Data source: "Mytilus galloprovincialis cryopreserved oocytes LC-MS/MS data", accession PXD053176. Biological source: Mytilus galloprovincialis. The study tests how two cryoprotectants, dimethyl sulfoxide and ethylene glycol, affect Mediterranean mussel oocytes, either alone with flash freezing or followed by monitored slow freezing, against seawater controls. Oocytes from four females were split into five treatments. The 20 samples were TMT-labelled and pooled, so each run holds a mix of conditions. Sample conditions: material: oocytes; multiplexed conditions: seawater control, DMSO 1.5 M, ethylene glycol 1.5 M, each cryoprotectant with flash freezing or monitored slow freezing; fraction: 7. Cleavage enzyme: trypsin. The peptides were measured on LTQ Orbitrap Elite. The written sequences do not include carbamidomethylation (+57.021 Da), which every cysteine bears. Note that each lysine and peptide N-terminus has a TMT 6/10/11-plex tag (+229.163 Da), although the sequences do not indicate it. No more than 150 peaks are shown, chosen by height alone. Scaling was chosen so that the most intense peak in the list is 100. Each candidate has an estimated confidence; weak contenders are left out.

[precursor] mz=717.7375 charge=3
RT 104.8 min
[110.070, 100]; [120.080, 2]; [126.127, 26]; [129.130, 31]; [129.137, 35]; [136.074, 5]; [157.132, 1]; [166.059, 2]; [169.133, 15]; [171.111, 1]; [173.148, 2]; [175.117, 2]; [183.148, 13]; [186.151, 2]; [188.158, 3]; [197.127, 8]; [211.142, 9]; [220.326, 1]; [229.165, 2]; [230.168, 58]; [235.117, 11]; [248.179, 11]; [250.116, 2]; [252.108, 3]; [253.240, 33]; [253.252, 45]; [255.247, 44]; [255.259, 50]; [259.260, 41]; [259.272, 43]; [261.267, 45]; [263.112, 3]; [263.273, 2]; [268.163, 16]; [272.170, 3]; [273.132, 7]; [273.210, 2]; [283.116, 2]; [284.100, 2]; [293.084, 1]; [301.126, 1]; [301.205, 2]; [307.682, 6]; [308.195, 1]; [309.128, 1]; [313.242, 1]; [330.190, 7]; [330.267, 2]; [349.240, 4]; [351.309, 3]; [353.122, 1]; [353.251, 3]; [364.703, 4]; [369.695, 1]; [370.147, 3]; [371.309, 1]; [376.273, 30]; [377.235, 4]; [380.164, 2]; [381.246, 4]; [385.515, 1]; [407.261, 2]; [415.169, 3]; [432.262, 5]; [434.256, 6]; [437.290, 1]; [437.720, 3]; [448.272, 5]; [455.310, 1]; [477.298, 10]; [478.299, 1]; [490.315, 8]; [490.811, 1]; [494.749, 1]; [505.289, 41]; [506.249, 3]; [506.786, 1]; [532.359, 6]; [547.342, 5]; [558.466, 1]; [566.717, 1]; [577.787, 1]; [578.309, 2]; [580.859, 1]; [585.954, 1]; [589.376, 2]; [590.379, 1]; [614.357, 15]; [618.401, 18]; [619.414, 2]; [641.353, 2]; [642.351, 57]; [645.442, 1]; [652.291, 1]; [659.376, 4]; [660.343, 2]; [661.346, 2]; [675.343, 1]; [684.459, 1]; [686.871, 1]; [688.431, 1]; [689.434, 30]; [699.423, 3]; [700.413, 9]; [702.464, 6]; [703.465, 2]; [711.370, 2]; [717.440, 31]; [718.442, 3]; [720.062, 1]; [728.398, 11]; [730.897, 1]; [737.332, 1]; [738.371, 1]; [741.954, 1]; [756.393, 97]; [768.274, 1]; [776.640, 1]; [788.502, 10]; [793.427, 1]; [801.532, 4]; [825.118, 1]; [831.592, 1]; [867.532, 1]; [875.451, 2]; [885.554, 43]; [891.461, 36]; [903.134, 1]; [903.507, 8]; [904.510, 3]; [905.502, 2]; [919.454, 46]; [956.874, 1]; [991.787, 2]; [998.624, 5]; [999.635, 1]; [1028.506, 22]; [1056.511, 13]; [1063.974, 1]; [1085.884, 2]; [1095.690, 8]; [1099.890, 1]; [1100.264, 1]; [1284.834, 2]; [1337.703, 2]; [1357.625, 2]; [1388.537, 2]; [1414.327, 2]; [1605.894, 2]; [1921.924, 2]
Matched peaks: 376.273 (y1 +K); 618.401 (y3 +LE); 689.434 (y4 +A); 788.502 (y5 +V); 885.554 (y6 +P); 1095.690 (y8 +PL); 377.235 (b1 +F); 434.256 (b2 +G); 505.289 (b3 +A); 642.351 (b4 +H); 756.393 (b5 +N); 919.454 (b6 +Y); 1056.511 (b7 +H); 369.695 (b5-H2O²⁺); 349.240 (a1); 477.298 (a3); 614.357 (a4); 728.398 (a5); 891.461 (a6); 169.133 (internal PV-CO); 171.111 (internal VA); 183.148 (internal PL-CO); 197.127 (internal PV); 211.142 (internal PL); 235.117 (internal HP); 252.108 (internal HN); 268.163 (internal PVA); 273.132 (internal YH-CO); 301.126 (internal YH); 308.195 (internal PLP); 380.164 (internal GAHN); 381.246 (internal LPVA); 407.261 (internal PLPV); 415.169 (internal HNY); 478.299 (internal PLPVA); 110.070 (immonium H); 120.080 (immonium F); 136.074 (immonium Y); 230.168 (whole tag); 126.127 (reporter); 129.130 (reporter); 129.137 (reporter)
Proposed peptide: FGAHNYHPLPVALEK - 0.99
Formula: C96[13C]8H157N23[15N]2O24
Monoisotopic mass: 2150.2042 Da
Precursor mass error: -6.3 ppm
Explained intensity: 59%
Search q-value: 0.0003
Measured neutral mass: 2150.191 Da
Stretches of unproven order: P8-L9, L13-E14